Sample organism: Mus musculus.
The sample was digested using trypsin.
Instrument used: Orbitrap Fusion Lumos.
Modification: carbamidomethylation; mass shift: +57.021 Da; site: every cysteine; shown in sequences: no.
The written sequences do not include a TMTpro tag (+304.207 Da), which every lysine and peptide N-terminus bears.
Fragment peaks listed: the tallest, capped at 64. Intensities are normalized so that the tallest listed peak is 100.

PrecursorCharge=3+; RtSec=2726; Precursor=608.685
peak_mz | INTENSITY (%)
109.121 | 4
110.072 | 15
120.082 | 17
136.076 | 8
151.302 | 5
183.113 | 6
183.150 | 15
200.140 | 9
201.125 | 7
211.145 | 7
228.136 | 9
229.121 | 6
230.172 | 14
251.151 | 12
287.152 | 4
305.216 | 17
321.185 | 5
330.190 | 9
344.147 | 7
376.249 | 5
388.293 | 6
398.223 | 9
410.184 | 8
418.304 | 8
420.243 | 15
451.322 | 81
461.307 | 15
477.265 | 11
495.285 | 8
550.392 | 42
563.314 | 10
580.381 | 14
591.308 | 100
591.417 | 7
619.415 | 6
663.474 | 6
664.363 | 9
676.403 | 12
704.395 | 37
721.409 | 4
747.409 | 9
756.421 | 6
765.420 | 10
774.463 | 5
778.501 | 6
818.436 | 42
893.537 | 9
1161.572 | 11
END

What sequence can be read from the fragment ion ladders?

Precursor record: m/z 608.685 | charge 3+ | neutral mass 1823.033 Da.

Beginning at water plus a proton (19.018), read the y ions from the C-terminus:
y1 451.322: +432.304 = K(+304.21)
y2 550.392: +99.070 = V
y3 663.474: +113.082 = L/I
y4 778.501: +115.027 = D
y5 893.537: +115.036 = D
MH+ exceeds the last y ion by 930.50, corresponding to residues not identified by this step

The b-ion series, read from the N-terminus, with a start of 1.007 (one proton):
b1 420.243: +419.236 = D with the terminal +304.21
b2 477.265: +57.022 = G
b3 591.308: +114.043 = N
b4 704.395: +113.087 = L/I
b5 818.436: +114.041 = N
b(n) 1161.572: +343.136 = residues not identified by this step
Step from the final b ion to the whole peptide (MH+ - H2O): 644.46 = residues not identified by this step

Given the precursor mass, the b ion at 818.436 and the y ion at 893.537 break bonds that are 113.07 apart: L/I

Answer: the peptide is DGNINIDDLVK, with calculated mass 1823.029 Da. These steps cannot tell L from I.

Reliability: confident, 99%
Assigned peaks:
591.308,b3
451.322,y1
818.436,b5
550.392,y2
704.395,b4
305.216,tag ion
420.243,b1
676.403,a4
477.265,b2
1161.572,b8
563.314,a3
893.537,y5
228.136,internal-NI
200.140,internal-NI-CO
201.125,internal-ID-CO
344.147,internal-IDD
778.501,y4
229.121,internal-ID
663.474,y3